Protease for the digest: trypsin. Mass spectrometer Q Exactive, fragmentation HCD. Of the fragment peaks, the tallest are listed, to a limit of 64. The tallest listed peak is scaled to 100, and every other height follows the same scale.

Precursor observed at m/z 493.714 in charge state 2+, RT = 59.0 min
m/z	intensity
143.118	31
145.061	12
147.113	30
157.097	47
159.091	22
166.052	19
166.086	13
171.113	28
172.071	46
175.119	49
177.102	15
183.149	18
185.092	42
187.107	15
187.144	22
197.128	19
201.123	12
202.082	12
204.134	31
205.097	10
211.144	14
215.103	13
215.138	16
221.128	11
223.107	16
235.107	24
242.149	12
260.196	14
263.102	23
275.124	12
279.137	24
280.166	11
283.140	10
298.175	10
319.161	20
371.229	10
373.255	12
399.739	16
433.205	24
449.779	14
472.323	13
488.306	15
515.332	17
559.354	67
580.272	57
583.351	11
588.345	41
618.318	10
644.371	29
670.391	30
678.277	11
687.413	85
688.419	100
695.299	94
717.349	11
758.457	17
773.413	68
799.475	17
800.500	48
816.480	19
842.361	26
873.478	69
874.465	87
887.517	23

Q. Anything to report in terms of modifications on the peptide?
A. Negative.

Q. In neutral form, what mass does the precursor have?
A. It is 985.413 Da, since (m/z − 1.00728) × 2 gives that value.

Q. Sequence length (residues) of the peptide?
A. 9 residues.

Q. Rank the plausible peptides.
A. SGFDFNDGK, probability 99%

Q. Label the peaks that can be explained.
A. 695.30 = y6, 580.27 = y5, 204.13 = y2, 147.11 = y1, 842.36 = y7, 433.21 = y4, 319.16 = y3, 187.11 = y2-NH3, 145.06 = b2, 678.28 = y6-NH3

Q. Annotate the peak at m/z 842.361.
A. m/z 842.361 is assigned as y7, that is, the last 7 residues (FDFNDGK), charge 1+.